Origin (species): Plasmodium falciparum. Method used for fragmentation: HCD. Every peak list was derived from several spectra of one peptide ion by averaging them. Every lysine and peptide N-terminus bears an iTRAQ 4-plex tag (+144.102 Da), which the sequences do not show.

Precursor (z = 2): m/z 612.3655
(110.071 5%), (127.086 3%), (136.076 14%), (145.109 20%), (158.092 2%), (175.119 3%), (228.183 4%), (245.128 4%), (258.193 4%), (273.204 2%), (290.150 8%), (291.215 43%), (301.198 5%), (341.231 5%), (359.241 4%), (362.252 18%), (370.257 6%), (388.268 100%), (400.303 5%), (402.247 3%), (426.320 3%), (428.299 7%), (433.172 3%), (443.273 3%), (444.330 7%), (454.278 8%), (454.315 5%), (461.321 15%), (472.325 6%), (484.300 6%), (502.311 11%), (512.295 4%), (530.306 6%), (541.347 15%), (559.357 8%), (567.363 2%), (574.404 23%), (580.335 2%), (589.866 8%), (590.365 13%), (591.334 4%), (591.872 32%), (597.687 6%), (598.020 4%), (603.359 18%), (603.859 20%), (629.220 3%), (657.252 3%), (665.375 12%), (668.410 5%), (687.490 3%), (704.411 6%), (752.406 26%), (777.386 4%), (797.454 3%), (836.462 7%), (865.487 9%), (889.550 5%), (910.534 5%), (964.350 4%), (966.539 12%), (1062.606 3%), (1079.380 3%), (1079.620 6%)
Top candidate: LTISYNPK
P(correct): 99%
Molecular formula: C51[13C]6H94N12[15N]2O15
Calculated mass: 1222.7165 Da
Share of listed intensity explained: 60%
Order not fixed by the main ion series: none
Fragment matches: y(2) at 388.268, y(1) at 291.215, y(5) at 752.406, intact tag at 145.109, precursor-H2O(2+) isotope at 603.859, precursor-H2O(2+) at 603.359, b(4)-H2O at 541.347, Y immonium at 136.076, y(4) at 665.375, y(7) at 966.539, y(3) at 502.311, y(6) at 865.487, b(4) at 559.357, b(6) at 836.462, a(3) at 444.330, y(2)-H2O at 370.257, b(5)-H2O at 704.411, b(3) at 472.325, y(3)-H2O at 484.300, b(2)-H2O at 341.231, b(3)-H2O at 454.315, b(1) at 258.193, b(2) at 359.241, y(1)-H2O at 273.204